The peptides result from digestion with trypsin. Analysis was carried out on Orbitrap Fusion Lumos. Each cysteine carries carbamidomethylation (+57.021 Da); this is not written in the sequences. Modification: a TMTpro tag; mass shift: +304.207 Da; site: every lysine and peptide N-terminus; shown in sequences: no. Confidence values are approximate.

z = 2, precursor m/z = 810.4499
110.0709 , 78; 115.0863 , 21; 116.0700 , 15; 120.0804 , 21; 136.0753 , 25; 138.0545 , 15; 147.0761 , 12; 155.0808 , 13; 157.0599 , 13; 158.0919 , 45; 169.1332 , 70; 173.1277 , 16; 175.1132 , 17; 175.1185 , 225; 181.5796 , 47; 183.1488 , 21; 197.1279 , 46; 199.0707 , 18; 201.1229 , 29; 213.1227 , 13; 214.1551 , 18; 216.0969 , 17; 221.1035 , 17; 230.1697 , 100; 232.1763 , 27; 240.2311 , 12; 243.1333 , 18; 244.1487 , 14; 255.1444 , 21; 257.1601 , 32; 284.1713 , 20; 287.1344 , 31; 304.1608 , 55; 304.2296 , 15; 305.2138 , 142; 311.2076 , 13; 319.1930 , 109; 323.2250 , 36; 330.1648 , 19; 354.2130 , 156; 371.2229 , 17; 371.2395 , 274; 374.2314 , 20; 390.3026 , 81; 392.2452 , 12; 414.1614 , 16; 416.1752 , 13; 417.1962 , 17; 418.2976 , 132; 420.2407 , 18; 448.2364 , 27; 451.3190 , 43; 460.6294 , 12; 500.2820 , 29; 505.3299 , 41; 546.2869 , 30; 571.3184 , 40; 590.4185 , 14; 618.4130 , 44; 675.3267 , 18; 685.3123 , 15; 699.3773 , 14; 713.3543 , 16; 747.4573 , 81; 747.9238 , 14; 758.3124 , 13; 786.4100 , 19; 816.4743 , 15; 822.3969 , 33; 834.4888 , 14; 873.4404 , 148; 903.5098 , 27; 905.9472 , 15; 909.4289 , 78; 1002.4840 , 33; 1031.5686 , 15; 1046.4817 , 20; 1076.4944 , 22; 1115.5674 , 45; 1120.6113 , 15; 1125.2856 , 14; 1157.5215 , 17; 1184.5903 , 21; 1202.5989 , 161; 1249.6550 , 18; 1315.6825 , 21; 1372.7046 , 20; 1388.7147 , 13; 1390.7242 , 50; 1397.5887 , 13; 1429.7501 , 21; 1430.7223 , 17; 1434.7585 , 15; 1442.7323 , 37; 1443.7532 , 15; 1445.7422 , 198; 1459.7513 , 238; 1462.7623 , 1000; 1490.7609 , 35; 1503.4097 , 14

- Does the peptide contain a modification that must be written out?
  Modifications to report: none.

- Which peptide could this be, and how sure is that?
  1. ISLESSQAEPVR - 99%

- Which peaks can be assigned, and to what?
  158.0919 is y1-17; 175.1185 is y1; 257.1601 is y2-17; 287.1344 is int. SQA; 305.2138 is whole tag; 330.1648 is int. SLE; 354.2130 is y3-17; 371.2395 is y3; 390.3026 is a1; 416.1752 is int. SQAE; 417.1962 is int. SLES; 418.2976 is b1; 500.2820 is y4; 505.3299 is b2; 571.3184 is y5; 590.4185 is a3; 618.4130 is b3; 699.3773 is y6; 747.4573 is b4; 786.4100 is y7; 816.4743 is b5-18; 834.4888 is b5; 873.4404 is y8; 903.5098 is b6-18; 1002.4840 is y9; 1031.5686 is b7-18; 1115.5674 is y10; 1120.6113 is b8; 1184.5903 is y11-18; 1202.5989 is y11; 1249.6550 is b9

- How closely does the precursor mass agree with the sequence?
  By calculation the m/z is 810.4498, which means an error of +0.1 ppm.